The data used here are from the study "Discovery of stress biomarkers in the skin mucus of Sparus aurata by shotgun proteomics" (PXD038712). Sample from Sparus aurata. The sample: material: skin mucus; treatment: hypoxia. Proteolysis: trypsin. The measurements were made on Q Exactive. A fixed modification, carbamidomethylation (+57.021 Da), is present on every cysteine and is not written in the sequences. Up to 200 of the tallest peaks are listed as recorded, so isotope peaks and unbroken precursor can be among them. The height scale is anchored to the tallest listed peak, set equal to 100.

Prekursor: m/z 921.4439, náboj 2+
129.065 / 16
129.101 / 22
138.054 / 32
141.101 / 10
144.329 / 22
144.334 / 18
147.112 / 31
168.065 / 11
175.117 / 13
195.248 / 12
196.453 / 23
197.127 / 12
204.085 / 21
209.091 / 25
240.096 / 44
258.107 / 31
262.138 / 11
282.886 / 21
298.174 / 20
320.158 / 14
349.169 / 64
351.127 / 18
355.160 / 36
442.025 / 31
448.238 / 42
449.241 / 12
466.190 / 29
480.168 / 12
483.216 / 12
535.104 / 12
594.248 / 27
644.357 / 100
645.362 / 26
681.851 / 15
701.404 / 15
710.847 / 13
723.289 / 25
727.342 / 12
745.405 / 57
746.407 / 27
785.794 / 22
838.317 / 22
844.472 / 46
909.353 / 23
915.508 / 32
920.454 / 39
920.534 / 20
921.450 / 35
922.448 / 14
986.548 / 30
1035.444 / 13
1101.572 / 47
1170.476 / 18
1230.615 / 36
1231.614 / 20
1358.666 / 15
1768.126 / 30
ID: EPEQQEDAAVTPVVSDK [confident]
Modifications: none
Matched intensity: 64%
From protein: Rab11 family-interacting protein 1-like (rab11fip1a, A0A671U9P5)
Species: Sparus aurata
Observed mass: 1840.873 Da
Stretches of unproven order: E1-Q4, P12-V13
Interpreted peaks: y1 = 147.11, y2 = 262.14, y3 = 349.17, y4 = 448.24, y6 = 644.36, y7 = 745.41, y8 = 844.47, y9 = 915.51, y10 = 986.55, y11 = 1101.57, y12 = 1230.62, y13 = 1358.67, y1-18 = 129.10, b2-18 = 209.09, b4-18 = 466.19, b5-18 = 594.25, b6-18 = 723.29, b7-18 = 838.32, b8-18 = 909.35, internal-PV = 197.13, internal-EQ-18 = 240.10, internal-EQ = 258.11, internal-VTP = 298.17, internal-PEQ = 355.16, internal-PEQQ = 483.22, y4 13C = 449.24, y6 13C = 645.36, y7 13C = 746.41, y12 13C = 1231.61